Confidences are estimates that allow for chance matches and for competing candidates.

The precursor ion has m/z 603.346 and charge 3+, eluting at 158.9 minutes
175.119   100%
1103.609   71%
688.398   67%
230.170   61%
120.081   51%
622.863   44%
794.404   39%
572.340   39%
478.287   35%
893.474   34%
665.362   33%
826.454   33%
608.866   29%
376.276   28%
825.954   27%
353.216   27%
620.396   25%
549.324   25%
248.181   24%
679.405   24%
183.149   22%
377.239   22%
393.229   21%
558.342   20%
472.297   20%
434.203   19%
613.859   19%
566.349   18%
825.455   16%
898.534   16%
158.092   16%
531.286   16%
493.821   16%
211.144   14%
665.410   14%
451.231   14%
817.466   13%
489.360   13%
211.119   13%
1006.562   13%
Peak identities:
m/z 120.081: Imm-F
m/z 158.092: y1-NH3
m/z 175.119: y1
m/z 183.149: PL-CO internal
m/z 211.144: PL internal
m/z 230.170: cleaved tag
m/z 353.216: b4 2+
m/z 377.239: b1
m/z 393.229: b5-NH3 2+
m/z 434.203: y3-NH3
m/z 451.231: y3
m/z 478.287: b2
m/z 549.324: b3
m/z 572.340: b8 2+
m/z 613.859: b9-H2O 2+
m/z 622.863: b9 2+
m/z 665.362: y5
m/z 679.405: b10 2+
m/z 688.398: b4-NH3
m/z 794.404: y6
m/z 817.466: b12 2+
m/z 893.474: y7
m/z 898.534: b6-NH3
m/z 1006.562: y8
m/z 1103.609: y9
What it could be:
1) [TMT6plex]-FTARPLVETIFER 0.99
Modifications: a TMT 6/10/11-plex tag on the N-terminus; Formula: C81[13C]4H135N20[15N]O22; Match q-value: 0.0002; Species: Homo sapiens; Neutral mass: 1807.016 Da; Order not fixed by the main ion series: F11-E12

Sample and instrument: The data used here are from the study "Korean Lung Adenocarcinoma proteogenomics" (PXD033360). This one is from Homo sapiens. The sample: material: lung tissue; clinical group: never-smoker lung adenocarcinoma without EGFR or ALK alteration; extract: tryptic peptides, high-pH reversed-phase fraction, global proteome; fraction: 19. The protein sample was treated with trypsin for digestion. Instrument = Q Exactive; fragmentation = HCD.